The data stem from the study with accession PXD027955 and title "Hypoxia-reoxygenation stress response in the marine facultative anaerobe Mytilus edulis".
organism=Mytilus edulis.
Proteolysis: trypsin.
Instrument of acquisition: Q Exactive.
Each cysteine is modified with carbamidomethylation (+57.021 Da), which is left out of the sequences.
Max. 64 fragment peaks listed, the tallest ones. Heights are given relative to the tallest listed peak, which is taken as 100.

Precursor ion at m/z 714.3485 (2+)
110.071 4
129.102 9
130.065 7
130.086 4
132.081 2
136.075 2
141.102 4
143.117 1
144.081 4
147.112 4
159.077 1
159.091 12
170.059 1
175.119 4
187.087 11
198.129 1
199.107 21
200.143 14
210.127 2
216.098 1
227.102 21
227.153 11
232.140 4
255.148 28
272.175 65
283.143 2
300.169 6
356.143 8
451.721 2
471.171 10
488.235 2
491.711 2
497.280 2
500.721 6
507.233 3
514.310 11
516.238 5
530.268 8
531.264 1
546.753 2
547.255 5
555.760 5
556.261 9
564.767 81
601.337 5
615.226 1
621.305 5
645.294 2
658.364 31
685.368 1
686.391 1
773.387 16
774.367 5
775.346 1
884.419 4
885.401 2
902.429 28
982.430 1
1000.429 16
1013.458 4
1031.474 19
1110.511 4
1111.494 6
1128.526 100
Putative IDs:
#1 WIPEEDGSPNRK [99%]
Modified residues: none
Chemical formula: C62H94N18O21
Monoisotopic mass: 1426.6841 Da
Error: -1.2 ppm
Explained intensity: 76%
Bond coverage: 9 of 11
From protein: ADD (MEDL_12448, A0A8S3QPR8)
Location: 455-466
Precursor neutral mass: 1426.682 Da
Peaks accounted for: 129.102 = y1-H2O+, 130.086 = y1-NH3+, 147.112 = y1+, 159.091 = imm. W, 199.107 = int(PE-CO), 227.102 = int(PE), 272.175 = a2+, 300.169 = b2+, 356.143 = int(PEE), 451.721 = y8++, 471.171 = int(PEED), 497.280 = y4-NH3+, 507.233 = y9-H2O++, 514.310 = y4+, 516.238 = y9++, 555.760 = y10-H2O++, 556.261 = y10-NH3++, 564.767 = y10++, 601.337 = y5+, 615.226 = int(PEEDGS), 621.305 = y11++, 658.364 = y6+, 773.387 = y7+, 884.419 = y8-H2O+, 885.401 = y8-NH3+, 902.429 = y8+, 1013.458 = y9-H2O+, 1031.474 = y9+, 1110.511 = y10-H2O+, 1111.494 = y10-NH3+, 1128.526 = y10+